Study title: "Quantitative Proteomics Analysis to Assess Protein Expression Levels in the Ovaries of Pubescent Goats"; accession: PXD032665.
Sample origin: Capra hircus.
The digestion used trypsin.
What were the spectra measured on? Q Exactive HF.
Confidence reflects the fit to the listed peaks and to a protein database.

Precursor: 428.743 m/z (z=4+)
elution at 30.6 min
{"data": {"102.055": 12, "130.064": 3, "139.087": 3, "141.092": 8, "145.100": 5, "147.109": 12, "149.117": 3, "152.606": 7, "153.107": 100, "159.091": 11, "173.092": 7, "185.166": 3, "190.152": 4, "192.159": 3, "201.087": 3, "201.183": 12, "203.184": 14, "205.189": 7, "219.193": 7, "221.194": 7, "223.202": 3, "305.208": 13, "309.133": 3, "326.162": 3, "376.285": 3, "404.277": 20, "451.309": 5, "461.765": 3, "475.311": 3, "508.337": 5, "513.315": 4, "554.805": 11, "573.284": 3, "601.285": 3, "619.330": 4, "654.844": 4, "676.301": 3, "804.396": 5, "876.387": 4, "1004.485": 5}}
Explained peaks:
y1+	451.31
y2+	508.34
y5++	461.77
y6++	554.81
y7++	619.33
y8++	654.84
b1+	404.28
b2+	475.31
a1+	376.29
imm. E	102.06
imm. W	159.09
Top candidate: [+304.2054]-VAEWREEGK[+304.2054] (99%)
Elemental formula: C62[13C]14H122N20[15N]2O22
Calculated mass: 1710.9514 Da
Matched intensity: 24%
Backbone bonds with an ion: 6 of 8
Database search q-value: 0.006
Protein match: RuvB-like helicase (RUVBL2, A0A8C2XW35)
Location: 280-288
Measured neutral mass: 1710.943 Da